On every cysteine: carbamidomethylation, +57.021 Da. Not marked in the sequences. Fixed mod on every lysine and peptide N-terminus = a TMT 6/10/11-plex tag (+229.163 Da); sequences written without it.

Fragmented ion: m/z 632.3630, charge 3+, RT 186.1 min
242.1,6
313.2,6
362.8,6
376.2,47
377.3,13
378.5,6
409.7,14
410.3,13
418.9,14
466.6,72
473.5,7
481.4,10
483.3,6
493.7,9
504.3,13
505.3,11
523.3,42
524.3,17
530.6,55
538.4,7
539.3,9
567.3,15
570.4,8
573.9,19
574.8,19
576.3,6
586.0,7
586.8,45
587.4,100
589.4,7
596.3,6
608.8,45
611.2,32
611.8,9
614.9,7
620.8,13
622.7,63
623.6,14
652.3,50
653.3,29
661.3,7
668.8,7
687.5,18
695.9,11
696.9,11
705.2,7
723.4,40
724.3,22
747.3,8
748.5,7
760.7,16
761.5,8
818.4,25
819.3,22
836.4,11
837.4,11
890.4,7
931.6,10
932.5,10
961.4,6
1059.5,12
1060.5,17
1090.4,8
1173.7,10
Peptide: QFELALQLAEM[Oxidation]K (very strong, 99%)
Precursor error: +1.7 ppm; Cleavages seen: 9 of 11; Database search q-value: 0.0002; Organism: Homo sapiens; Measured neutral mass: 1894.067 Da
Marked peaks: 376.2 is y1 | 523.3 is y2 | 652.3 is y3 | 723.4 is y4 | 836.4 is y5 | 418.9 is y5^2+ | 539.3 is y7^2+ | 695.9 is y10^2+ | 747.3 is b4 | 818.4 is b5 | 931.6 is b6 | 466.6 is b6^2+ | 1059.5 is b7 | 530.6 is b7^2+ | 586.8 is b8^2+ | 622.7 is b9^2+ | 1060.5 is y7-NH3 | 377.3 is y1 13C | 524.3 is y2 13C | 724.3 is y4 13C

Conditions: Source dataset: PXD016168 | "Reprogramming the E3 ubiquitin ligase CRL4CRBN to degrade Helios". The specimen is from Homo sapiens. Sample conditions: run type: fraction series; strain: Jurkat; material: cells; health: T-cell acute lymphoblastic leukemia cell line; time: 4 hours; tmt channels: vehicle (DMSO) x3, ALV1 1 µM, ALV2 1 µM; fraction: 4. Proteins were proteolysed with trypsin. Instrument used: Orbitrap Fusion Lumos. Fragmentation used: CID. The fragment scans are low resolution (about ±0.5 m/z).